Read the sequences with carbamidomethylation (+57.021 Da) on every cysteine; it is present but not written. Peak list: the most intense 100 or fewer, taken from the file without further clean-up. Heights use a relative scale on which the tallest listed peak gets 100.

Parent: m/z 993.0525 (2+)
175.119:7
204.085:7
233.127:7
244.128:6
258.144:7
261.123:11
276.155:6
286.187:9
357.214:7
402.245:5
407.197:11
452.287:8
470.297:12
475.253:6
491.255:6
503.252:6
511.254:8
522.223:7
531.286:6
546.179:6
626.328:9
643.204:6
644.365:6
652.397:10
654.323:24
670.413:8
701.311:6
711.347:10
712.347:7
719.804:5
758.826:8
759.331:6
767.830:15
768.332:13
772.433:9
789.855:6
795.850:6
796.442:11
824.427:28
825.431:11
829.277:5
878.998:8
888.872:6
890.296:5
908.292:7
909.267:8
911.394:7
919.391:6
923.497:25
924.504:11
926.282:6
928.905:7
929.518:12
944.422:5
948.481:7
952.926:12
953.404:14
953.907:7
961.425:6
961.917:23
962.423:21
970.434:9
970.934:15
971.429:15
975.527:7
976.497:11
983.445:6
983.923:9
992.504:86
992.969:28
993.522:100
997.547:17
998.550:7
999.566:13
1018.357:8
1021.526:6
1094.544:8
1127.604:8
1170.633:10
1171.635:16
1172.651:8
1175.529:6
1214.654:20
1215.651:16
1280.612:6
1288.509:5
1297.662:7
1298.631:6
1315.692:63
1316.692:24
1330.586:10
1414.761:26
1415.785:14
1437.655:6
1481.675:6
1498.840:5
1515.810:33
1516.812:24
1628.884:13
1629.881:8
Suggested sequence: LDKLTVTSQNLQLENLR (confident, 99%)
Mods: none | Formula: C85H149N25O29 | Calculated monoisotopic mass: 1984.0953 Da | Cleavages seen: 13 of 16 | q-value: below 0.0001 | Protein match: HLA class II histocompatibility antigen gamma chain (CD74, P04233) | Position in protein: 78-94 | Species: Homo sapiens | Residues whose order the peaks leave open: L1-D2, N10-L11, N15-L16
Fragment annotation: y1 = 175.119; b3 = 357.214; y3 = 402.245; b4-H2O = 452.287; b4 = 470.297; y4 = 531.286; y5 = 644.365; b6-H2O = 652.397; b6 = 670.413; y6 = 772.433; y15^2 = 878.998; y8 = 999.566; y9 = 1127.604; y10 = 1214.654; y10 13C = 1215.651; y11-H2O = 1297.662; y11 = 1315.692; y11 13C = 1316.692; y12 = 1414.761; y13 = 1515.810; y13 13C = 1516.812; y14 = 1628.884; y14 13C = 1629.881

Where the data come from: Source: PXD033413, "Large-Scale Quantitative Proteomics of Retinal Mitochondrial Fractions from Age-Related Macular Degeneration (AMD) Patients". The sample material stems from Homo sapiens. Sample details: material: retinal pigment epithelium, organelle-enriched fraction; clinical group: early AMD (Minnesota Grading System stage 2). Digestion protease: trypsin. Recorded on Orbitrap Fusion Lumos.